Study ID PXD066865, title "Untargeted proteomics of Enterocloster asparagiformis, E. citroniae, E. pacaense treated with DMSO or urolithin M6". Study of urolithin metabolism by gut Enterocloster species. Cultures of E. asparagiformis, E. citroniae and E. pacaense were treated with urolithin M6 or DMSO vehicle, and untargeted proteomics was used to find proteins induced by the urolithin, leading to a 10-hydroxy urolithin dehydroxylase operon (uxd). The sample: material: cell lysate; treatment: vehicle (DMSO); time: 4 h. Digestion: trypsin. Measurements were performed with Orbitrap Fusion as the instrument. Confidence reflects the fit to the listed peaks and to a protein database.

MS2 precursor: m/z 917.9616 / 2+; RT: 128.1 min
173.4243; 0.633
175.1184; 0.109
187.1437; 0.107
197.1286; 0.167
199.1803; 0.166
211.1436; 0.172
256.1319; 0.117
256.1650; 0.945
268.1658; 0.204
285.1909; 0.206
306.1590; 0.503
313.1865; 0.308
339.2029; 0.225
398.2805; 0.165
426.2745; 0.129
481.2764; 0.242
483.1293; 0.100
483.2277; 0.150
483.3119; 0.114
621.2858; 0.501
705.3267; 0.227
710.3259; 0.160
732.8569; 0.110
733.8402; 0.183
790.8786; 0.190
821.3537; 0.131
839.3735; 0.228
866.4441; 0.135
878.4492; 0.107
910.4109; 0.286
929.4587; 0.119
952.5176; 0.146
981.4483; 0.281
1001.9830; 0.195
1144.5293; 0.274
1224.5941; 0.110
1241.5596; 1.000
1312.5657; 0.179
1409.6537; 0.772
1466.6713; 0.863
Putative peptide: AALIGPAPYAAEFAADMR
Match confidence: 99%
Modifications: none; Elemental formula: C83H127N21O24S; Precursor error: +0.2 ppm; Intensity explained: 62%; Bond coverage: 10 of 17; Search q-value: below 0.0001; Measured neutral mass: 1833.909 Da
Interpreted peaks:
- 175.1184: y1
- 256.1650: b3
- 268.1658: internal IGP
- 306.1590: y2
- 339.2029: internal IGPA
- 426.2745: b5
- 621.2858: y11++
- 705.3267: y13++
- 710.3259: y6
- 733.8402: y14++
- 821.3537: y7-H2O
- 839.3735: y7
- 910.4109: y8
- 981.4483: y9
- 1241.5596: y11
- 1409.6537: y13
- 1466.6713: y14